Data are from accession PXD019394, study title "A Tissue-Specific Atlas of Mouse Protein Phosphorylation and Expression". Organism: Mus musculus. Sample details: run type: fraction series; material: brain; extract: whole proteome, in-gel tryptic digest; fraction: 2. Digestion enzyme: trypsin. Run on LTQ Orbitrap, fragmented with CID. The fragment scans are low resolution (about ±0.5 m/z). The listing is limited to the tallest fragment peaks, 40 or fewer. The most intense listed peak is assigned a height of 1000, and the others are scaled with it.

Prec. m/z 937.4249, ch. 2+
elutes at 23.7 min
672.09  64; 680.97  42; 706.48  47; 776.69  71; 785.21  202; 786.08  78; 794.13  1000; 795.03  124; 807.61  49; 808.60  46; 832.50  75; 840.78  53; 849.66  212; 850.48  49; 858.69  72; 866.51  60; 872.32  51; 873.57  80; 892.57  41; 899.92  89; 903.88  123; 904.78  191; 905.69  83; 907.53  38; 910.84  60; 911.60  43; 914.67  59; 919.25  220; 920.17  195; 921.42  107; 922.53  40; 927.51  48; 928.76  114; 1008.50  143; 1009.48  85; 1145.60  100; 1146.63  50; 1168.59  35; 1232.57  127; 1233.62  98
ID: SAEPEQSHSNTSTLTER (strong)
Mods: none | Calculated mass: 1872.8450 Da | Mass error: -5.2 ppm | Share of listed intensity explained: 46% | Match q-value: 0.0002 | From protein: Ral GTPase-activating protein subunit alpha-1 (Ralgapa1, Q6GYP7) | Protein positions: 360-376 | Organism: Mus musculus | Order not fixed by the main ion series: S1-E3, P4-E5, N10-T11, S12-R17
Ion assignments:
680.97	y(12)++
706.48	y(6)
794.13	y(14)++
866.51	b(8)
921.42	y(8)
922.53	y(8) 13C
928.76	p-H2O++
1008.50	y(9)
1009.48	y(9) 13C
1145.60	y(10)
1146.63	y(10) 13C
1168.59	b(11)
1232.57	y(11)
1233.62	y(11) 13C